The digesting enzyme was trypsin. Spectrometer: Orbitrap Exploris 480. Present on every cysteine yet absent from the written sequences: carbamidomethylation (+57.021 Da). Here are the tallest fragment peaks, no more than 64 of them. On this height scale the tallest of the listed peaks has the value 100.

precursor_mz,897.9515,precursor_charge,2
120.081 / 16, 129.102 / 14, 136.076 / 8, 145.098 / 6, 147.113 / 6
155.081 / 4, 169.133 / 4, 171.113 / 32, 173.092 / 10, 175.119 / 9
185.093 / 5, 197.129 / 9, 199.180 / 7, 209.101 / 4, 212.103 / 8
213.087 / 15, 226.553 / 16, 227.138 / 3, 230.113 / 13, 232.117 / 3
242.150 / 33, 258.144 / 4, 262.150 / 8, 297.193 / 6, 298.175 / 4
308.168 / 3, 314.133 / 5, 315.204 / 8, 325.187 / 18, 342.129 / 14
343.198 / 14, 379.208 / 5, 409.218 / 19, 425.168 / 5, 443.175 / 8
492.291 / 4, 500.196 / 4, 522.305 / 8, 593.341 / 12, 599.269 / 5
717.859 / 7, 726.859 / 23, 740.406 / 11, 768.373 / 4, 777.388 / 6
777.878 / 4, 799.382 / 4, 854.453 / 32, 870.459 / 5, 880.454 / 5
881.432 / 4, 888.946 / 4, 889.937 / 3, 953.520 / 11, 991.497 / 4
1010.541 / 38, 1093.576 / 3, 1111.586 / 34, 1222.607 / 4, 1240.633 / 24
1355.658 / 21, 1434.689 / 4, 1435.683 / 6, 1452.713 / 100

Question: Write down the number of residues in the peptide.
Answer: The peptide is 17 residues long.

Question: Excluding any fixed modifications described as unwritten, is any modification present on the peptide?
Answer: The answer is no.

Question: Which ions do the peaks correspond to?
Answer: 120.081 [F immonium], 145.098 [internal AT-CO], 155.081 [internal AT-H2O], 171.113 [b2+], 173.092 [internal AT], 175.119 [y1+], 185.093 [internal PD-CO], 212.103 [internal GAT-H2O], 213.087 [internal PD], 230.113 [internal GAT], 242.150 [b3+], 258.144 [internal TGV], 262.150 [y2+], 314.133 [internal TPD], 315.204 [a4+], 325.187 [b4-H2O+], 342.129 [internal PDE], 343.198 [b4+], 409.218 [y3+], 443.175 [internal TPDE], 500.196 [internal PDETG], 522.305 [y4+], 593.341 [y5+], 599.269 [internal PDETGV], 717.859 [y13-H2O++], 726.859 [y13++], 740.406 [y6+], 768.373 [y14-H2O++], 777.388 [y14++], 854.453 [y7+], 888.946 [precursor-H2O++], 953.520 [y8+], 1010.541 [y9+], 1093.576 [y10-H2O+], 1111.586 [y10+], 1240.633 [y11+], 1355.658 [y12+], 1434.689 [y13-H2O+], 1435.683 [y13-NH3+], 1452.713 [y13+]

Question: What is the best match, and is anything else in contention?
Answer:
* LGATPDETGVNFAIFSR | 99%

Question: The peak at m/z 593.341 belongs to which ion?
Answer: m/z 593.341 is identified as y5+, representing the last 5 residues (AIFSR), charge 1+.

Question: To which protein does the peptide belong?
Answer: Glycogen debranching enzyme GlgX (Ferpe_0213, H9UA21), residues 26 to 42.